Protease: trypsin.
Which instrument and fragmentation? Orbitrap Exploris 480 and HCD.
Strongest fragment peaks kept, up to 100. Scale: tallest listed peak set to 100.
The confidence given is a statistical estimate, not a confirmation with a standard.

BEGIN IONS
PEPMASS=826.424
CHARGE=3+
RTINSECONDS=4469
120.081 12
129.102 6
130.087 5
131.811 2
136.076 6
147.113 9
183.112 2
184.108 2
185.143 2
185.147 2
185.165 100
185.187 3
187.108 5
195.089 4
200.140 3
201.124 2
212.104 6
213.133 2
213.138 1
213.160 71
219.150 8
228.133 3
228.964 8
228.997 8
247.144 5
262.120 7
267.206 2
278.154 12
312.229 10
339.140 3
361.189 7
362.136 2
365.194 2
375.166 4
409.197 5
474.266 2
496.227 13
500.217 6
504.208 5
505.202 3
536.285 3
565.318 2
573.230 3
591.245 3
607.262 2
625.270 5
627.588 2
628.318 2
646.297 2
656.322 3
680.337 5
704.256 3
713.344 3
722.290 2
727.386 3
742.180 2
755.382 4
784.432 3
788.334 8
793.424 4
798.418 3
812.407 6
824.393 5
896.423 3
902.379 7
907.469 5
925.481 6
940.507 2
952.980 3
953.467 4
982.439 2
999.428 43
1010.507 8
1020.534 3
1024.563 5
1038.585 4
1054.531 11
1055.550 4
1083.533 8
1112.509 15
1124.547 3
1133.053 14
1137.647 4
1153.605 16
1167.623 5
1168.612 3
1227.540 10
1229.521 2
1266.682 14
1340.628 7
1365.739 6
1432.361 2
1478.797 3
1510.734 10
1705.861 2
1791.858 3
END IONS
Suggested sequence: VIVFNLSGHGLLDLPNYESMMK (high)
Modifications: none
Chemical formula: C112H177N27O32S2
Theoretical neutral mass: 2476.2494 Da
Intensity explained: 72%
Bond coverage: 18 of 21
Stretches of unproven order: V1-I2, F4-N5, S7-G8
Fragment annotation: 120.081 Imm-F, 129.102 y1-H2O, 130.087 y1-NH3, 136.076 Imm-Y, 147.113 y1, 183.112 int LS-H2O, 184.108 int PN-CO, 185.165 a2, 195.089 int GH, 200.140 int NL-CO, 201.124 int LS, 212.104 int PN, 213.160 b2, 219.150 int VF-CO, 228.133 int NL, 247.144 int VF, 262.120 int FN, 278.154 y2, 312.229 b3, 339.140 int SGHG, 361.189 int VFN, 365.194 int GHGL, 375.166 int PNY, 409.197 y3, 496.227 y4, 500.217 y8²⁺, 504.208 int PNYE, 591.245 int PNYES, 607.262 y5-H2O, 625.270 y5, 788.334 y6, 824.393 y14²⁺, 896.423 y16²⁺, 902.379 y7, 952.980 y17²⁺, 999.428 y8, 1024.563 b10, 1083.533 y19²⁺, 1112.509 y9, 1124.547 y20-NH3²⁺, 1133.053 y20²⁺, 1137.647 b11, 1227.540 y10, 1340.628 y11, 1365.739 b13, 1510.734 y13, 1791.858 y16